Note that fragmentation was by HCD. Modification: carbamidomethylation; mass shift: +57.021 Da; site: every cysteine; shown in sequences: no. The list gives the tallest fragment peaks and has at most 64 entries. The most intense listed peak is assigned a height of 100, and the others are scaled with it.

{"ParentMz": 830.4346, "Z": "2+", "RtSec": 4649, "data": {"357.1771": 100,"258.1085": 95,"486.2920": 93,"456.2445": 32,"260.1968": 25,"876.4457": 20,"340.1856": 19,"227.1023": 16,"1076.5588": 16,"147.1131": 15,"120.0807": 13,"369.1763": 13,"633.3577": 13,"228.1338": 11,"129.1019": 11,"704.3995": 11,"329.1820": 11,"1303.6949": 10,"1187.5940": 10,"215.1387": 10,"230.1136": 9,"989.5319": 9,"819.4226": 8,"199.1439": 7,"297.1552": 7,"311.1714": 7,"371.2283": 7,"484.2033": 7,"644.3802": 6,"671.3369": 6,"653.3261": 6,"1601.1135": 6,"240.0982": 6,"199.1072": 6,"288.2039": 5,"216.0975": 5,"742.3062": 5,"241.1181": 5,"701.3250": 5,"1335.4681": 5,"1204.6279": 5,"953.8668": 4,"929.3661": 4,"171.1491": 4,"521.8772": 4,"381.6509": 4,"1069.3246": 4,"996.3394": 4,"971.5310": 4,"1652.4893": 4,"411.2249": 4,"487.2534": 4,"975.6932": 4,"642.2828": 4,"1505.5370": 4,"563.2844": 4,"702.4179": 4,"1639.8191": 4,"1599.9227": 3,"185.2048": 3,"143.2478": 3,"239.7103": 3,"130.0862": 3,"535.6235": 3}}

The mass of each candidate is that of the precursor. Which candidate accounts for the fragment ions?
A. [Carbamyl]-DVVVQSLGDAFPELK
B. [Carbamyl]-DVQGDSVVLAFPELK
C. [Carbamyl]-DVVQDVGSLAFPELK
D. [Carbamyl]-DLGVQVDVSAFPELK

It is A, [Carbamyl]-DVVVQSLGDAFPELK. Looking at matched b and y ions, we get 15 for A, 6 for B, 8 for C and 5 for D.

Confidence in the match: 99%
Peak identities:
- 120.0807: imm. F
- 129.1019: y1-H2O
- 130.0862: y1-NH3
- 147.1131: y1
- 171.1491: int. VV-CO
- 199.1072: int. PE-CO
- 199.1439: int. VV
- 216.0975: int. QS
- 227.1023: int. PE
- 228.1338: int. VQ
- 230.1136: a2
- 240.0982: b2-H2O
- 258.1085: b2
- 260.1968: y2
- 329.1820: a3
- 340.1856: int. PEL
- 357.1771: b3
- 371.2283: y3-H2O
- 456.2445: b4
- 486.2920: y4
- 487.2534: int. FPEL
- 633.3577: y5
- 653.3261: b6-H2O
- 671.3369: b6
- 704.3995: y6
- 819.4226: y7
- 876.4457: y8
- 989.5319: y9
- 1076.5588: y10
- 1187.5940: y11-NH3
- 1204.6279: y11
- 1303.6949: y12